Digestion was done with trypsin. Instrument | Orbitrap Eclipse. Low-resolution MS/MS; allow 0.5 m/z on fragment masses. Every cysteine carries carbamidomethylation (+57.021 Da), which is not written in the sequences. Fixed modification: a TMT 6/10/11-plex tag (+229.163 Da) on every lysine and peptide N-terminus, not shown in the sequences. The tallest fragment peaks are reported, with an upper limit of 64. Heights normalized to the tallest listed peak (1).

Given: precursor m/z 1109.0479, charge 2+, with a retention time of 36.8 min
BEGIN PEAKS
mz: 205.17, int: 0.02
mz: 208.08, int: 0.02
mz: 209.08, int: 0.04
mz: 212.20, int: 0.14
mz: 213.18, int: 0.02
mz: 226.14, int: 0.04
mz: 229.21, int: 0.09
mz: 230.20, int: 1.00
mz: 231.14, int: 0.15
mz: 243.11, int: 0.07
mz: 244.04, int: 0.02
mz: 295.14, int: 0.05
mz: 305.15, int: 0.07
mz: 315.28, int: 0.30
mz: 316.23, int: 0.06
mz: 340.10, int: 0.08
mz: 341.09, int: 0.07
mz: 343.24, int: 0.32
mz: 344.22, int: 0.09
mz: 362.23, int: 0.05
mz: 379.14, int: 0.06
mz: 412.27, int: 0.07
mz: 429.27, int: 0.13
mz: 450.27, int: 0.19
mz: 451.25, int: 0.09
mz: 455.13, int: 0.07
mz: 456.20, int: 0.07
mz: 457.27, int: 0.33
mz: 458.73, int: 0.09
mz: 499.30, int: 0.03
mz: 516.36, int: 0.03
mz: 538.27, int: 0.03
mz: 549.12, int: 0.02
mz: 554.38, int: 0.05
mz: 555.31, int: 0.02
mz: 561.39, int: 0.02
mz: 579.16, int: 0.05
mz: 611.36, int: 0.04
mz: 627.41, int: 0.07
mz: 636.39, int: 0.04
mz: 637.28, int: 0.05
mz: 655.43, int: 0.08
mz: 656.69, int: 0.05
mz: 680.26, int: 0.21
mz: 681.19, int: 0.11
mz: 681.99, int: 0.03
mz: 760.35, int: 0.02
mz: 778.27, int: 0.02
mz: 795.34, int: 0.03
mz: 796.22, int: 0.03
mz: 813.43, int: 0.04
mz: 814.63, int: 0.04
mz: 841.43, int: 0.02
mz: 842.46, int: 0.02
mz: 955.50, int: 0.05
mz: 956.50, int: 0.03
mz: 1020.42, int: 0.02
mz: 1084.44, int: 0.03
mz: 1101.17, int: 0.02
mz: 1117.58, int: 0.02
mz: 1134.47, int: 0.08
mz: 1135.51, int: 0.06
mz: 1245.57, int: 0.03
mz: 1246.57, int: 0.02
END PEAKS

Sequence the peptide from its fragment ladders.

At charge 2+, a precursor m/z of 1109.0479 gives a neutral mass of 2216.081 Da.

y series read C-terminus first; origin at water plus a proton (19.018):
y ion 379.14: +360.12 = a gap, left open
y ion 450.27: +71.13 = A
y ion 579.16: +128.89 = E
y ion 680.26: +101.10 = T
y ion 795.34: +115.08 = D
y ion 1134.47: +339.13 = a gap, left open
Delta mass, final y ion to intact peptide (MH+): 1082.62 = a gap, left open

b-ion ladder, read starting at the N-terminus, from a single proton (1.007):
b1 343.24: +342.23 = L/I with the terminal +229.16
b2 457.27: +114.03 = N
b3 554.38: +97.11 = P
b4 655.43: +101.05 = T
b5 841.43: +186.00 = W
b6 955.50: +114.07 = N

Across the two ladders, b 955.50 to the complement of y 1134.47: 128.13 = Q

Reading, N- to C-terminus: LNPTWNQ(339.13 Da)DTEA(360.12 Da) (unresolved stretches are given as masses). L stands for leucine or isoleucine, which have the same mass.

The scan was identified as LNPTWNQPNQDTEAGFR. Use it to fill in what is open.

The gap of 339.13 is PNQ, calculated 339.154.
The gap of 360.12 is GFR, calculated 360.191.
The whole peptide comes to 2216.081 Da, against 2216.081 measured.

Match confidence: 99%
Annotated peaks:
305.15	y2-NH3
315.28	a1
343.24	b1
362.23	y3-NH3
379.14	y3
429.27	a2
450.27	y4
457.27	b2
554.38	b3
555.31	b3 M+1
579.16	y5
627.41	a4
637.28	b4-H2O
655.43	b4
680.26	y6
681.19	y6 M+1
778.27	y7-NH3
795.34	y7
813.43	a5
841.43	b5
955.50	b6
956.50	b6 M+1
1020.42	y9-NH3
1134.47	y10
1135.51	y10 M+1
1245.57	y11-NH3
1246.57	y11-NH3 M+1